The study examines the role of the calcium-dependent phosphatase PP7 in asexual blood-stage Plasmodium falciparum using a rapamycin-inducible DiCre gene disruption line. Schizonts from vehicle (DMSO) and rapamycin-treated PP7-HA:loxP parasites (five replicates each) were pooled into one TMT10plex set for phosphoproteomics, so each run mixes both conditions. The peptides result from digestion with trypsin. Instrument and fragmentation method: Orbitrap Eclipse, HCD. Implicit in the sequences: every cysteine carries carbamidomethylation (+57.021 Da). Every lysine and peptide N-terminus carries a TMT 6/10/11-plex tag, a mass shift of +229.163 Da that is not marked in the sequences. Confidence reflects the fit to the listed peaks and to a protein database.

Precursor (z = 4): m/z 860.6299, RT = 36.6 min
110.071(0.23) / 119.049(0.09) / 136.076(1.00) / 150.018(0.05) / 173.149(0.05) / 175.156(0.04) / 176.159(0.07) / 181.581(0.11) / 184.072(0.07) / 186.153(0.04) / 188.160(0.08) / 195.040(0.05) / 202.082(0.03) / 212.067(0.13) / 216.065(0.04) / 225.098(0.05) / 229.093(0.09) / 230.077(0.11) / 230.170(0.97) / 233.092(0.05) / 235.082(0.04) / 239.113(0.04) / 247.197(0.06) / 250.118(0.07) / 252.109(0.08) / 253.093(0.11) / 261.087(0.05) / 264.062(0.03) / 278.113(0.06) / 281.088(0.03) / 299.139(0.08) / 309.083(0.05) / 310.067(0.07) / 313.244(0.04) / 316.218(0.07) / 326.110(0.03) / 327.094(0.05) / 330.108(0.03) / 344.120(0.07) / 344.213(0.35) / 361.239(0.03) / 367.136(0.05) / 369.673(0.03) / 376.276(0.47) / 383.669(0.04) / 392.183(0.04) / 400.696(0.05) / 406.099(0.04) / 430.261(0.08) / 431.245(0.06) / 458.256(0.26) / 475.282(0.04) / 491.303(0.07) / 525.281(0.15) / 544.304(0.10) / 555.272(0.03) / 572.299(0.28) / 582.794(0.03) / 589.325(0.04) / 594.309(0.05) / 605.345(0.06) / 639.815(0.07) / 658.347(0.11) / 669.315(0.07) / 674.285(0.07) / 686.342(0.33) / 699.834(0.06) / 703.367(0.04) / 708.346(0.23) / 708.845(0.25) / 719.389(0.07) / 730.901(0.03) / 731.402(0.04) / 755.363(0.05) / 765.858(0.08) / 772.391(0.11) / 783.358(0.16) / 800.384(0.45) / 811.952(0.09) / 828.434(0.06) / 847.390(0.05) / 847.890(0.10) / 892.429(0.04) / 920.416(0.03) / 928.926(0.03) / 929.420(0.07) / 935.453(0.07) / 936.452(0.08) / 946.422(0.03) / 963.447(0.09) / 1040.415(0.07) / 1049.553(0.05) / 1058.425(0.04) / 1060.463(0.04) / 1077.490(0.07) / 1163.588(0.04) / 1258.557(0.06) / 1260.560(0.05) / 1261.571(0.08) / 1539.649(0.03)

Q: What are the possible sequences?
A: NNNNNYNNDNYYYDHNDSSRNNDK
P(correct): 0.99

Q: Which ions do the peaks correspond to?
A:
- 376.276: y1
- 491.303: y2
- 605.345: y3
- 719.389: y4
- 1049.553: y7
- 525.281: y7^2
- 582.794: y8^2
- 639.815: y9^2
- 708.346: y10^2
- 765.858: y11^2
- 847.390: y12^2
- 928.926: y13^2
- 344.213: b1
- 458.256: b2
- 572.299: b3
- 686.342: b4
- 800.384: b5
- 963.447: b6
- 1077.490: b7
- 699.834: y10-NH3^2
- 920.416: y13-NH3^2
- 1539.649: y23-H2O^2
- 555.272: b3-NH3
- 669.315: b4-NH3
- 783.358: b5-NH3
- 946.422: b6-NH3
- 1060.463: b7-NH3
- 316.218: a1
- 430.261: a2
- 544.304: a3
- 658.347: a4
- 772.391: a5
- 935.453: a6
- 202.082: internal ND-CO
- 225.098: internal DH-CO
- 229.093: internal NN
- 230.077: internal ND
- 250.118: internal NY-CO
- 252.109: internal HN
- 253.093: internal DH
- 278.113: internal NY
- 344.120: internal NND
- 367.136: internal DHN
- 110.071: H immonium
- 136.076: Y immonium
- 230.170: cleaved tag
- 708.845: y10^2+i
- 847.890: y12^2+i
- 929.420: y13^2+i
- 936.452: a6+i